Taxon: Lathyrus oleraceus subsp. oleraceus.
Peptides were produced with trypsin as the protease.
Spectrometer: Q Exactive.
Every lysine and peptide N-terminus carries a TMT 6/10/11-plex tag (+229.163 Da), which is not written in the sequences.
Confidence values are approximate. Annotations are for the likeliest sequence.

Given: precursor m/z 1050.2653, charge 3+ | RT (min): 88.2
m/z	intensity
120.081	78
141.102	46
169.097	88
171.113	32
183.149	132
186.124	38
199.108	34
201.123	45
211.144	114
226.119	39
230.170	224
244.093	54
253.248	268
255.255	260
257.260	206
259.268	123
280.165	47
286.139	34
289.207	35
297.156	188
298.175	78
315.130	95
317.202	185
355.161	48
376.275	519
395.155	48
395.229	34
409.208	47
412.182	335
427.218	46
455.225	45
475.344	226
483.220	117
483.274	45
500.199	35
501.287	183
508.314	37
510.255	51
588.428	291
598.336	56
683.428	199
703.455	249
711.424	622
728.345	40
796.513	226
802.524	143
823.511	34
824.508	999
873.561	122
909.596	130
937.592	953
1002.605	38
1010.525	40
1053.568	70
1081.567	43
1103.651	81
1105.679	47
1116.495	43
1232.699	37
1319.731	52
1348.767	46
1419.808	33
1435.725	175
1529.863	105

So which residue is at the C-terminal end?
Lysine, written K.

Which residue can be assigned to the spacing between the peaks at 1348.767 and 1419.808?
The distance between the peaks is 71.041, which fits the residue mass of alanine (A), 71.037.

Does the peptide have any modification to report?
None.

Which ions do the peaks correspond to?
y1 +K = 376.275; y2 +V = 475.344; y3 +L = 588.428; y4 +D = 703.455; y5 +V = 802.524; y6 +A = 873.561; y7 +E = 1002.605; y8 +T = 1103.651; y9 +E = 1232.699; y10 +S = 1319.731; y12 +PL = 1529.863; b1 +S = 317.202; b3 +PS = 501.287; b4 +P = 598.336; b5 +L = 711.424; b6 +L = 824.508; b7 +L = 937.592; b9 +PA = 1105.679; b11 +QD = 1348.767; b12 +A = 1419.808; b3-H2O = 483.274; a1 = 289.207; a5 = 683.428; a6 = 796.513; a7 = 909.596; internal PA-CO = 141.102; internal PA = 169.097; internal AV = 171.113; internal PL-CO = 183.149; internal TP = 199.108; internal VT = 201.123; internal PL = 211.144; internal QD = 244.093; internal SPL-H2O = 280.165; internal DAV = 286.139; internal PAQ = 297.156; internal SPL = 298.175; internal AQD = 315.130; internal PSPL = 395.229; internal PAQD = 412.182; internal PLSE = 427.218; internal PAQDA = 483.220; internal PSPLL = 508.314; tag ion = 230.170

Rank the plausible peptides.
1) SPSPLLLPAQDAVTPLSETEAVDLVK (confidence 99%)